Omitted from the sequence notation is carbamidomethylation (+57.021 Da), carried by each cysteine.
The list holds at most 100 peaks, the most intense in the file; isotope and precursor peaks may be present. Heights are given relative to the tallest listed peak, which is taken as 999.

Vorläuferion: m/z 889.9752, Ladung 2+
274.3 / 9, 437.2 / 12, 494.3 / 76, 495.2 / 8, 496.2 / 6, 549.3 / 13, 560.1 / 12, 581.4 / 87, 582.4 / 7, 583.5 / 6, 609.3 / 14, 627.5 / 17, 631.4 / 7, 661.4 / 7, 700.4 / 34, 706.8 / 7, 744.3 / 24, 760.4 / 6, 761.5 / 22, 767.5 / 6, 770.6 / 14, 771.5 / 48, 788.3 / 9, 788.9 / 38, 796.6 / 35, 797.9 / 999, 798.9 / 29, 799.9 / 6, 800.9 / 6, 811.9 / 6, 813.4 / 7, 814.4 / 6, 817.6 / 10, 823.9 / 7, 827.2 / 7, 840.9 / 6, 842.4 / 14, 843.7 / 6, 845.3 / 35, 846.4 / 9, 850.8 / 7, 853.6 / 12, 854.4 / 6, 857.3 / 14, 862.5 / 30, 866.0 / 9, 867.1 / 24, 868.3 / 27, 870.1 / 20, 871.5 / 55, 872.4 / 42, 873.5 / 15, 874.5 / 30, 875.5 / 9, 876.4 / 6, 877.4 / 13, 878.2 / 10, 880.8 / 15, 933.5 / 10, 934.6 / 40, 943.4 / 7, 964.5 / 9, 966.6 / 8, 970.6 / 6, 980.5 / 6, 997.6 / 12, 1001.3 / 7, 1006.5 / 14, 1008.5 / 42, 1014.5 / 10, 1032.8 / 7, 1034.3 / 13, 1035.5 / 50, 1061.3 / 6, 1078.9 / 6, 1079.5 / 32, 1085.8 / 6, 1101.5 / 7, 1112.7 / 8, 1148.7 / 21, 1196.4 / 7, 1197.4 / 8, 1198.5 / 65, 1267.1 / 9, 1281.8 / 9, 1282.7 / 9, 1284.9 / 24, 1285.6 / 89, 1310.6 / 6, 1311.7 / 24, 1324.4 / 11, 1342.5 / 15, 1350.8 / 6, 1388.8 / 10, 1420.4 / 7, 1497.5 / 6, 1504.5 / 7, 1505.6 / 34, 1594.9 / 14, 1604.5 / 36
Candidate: SSAYSKFPILTPPNTR (about even); or SSQLTFNKEAINWLK (less likely)
More than one peptide fits the precursor and some of the fragments.
Matched peaks under the best match: y9+ (1008.5), b7+ (771.5), b8+ (868.3)

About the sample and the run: The biological source of the sample is Saccharomyces cerevisiae. The sample: material: mother cells; treatment: alpha-factor synchronization; time: one cell cycle after G1 release; fraction: fraction 11. Cleaved with trypsin. What were the spectra measured on? LTQ Orbitrap. Expect fragment mass errors of up to 0.5 m/z.